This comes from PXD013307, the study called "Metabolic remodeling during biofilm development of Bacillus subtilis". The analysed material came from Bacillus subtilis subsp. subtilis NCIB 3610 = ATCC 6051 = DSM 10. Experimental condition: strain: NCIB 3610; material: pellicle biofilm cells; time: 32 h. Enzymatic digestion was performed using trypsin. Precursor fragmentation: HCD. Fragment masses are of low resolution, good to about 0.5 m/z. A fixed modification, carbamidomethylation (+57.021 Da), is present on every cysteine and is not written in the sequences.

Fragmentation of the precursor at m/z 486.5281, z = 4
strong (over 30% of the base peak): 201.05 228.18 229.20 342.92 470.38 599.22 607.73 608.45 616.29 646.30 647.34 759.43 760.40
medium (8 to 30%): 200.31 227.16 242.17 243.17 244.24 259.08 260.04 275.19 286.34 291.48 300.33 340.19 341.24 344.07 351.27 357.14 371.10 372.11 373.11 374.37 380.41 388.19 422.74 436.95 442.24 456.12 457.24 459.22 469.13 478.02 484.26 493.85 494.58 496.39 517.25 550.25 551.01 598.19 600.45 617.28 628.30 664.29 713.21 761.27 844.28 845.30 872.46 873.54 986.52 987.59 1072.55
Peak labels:
259.08 → y4²⁺
260.04 → b2
275.19 → y2
380.41 → y6²⁺
388.19 → y3
422.74 → b7²⁺
436.95 → y7²⁺
470.38 → b8-H2O²⁺
493.85 → y8²⁺
517.25 → y4
550.25 → y9²⁺
607.73 → y10²⁺
616.29 → b5
617.28 → b5 M+1
628.30 → y5-H2O
646.30 → y5
647.34 → y5 M+1
664.29 → y11²⁺
759.43 → y6
760.40 → y6 M+1
844.28 → b7
872.46 → y7
873.54 → y7 M+1
986.52 → y8
987.59 → y8 M+1
Leading candidate: MKLDQIDLNIIEELKK [confident]
Modifications: none
Monoisotopic mass: 1942.0809 Da
Matched intensity: 47%
Backbone bonds with an ion: 11 of 15
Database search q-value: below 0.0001
Protein match: HTH-type transcriptional regulator LrpC (lrpC, P96582)
Residues: 1-16
Protein's organism: Bacillus subtilis
Neutral mass: 1942.083 Da
Order not shown by the fragments: M1-K2, L3-Q5